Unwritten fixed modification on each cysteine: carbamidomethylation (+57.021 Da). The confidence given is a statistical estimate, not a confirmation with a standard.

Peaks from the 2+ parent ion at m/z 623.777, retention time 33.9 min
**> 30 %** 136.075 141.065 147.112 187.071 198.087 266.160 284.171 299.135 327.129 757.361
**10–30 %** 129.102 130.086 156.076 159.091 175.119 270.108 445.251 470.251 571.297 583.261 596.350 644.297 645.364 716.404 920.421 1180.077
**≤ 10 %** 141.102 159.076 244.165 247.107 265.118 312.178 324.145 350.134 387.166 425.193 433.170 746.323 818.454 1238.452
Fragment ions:
y1 +K 147.112
y2 +H 284.171
y3 +W 470.251
y4 +T 571.297
y6 +GE 757.361
y7 +Y 920.421
b2 +[+26.0157]-GG 141.065
b3 +G 198.087
b4 +E 327.129
y1-H2O 129.102
y1-NH3 130.086
y2-H2O 266.160
a4 299.135
GE-CO internal 159.076
GE internal 187.071
WH internal 324.145
GEY internal 350.134
TWH internal 425.193
imm(Y) 136.075
imm(W) 159.091
Proposed peptide: [+26.0157]-GGGEYGETWHK
Confidence: 90%
Modifications: an acetaldehyde adduct on the N-terminus
Calculated monoisotopic mass: 1245.5415 Da
Matched intensity: 76%
Bonds covered: 8 of 10
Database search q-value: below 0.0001
Protein's organism: Homo sapiens

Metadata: The sample was sourced from Homo sapiens. The sample: strain: OCI-AML5; material: cells. Digest: trypsin. The measurements used Q Exactive HF as the mass spectrometer and HCD for fragmentation.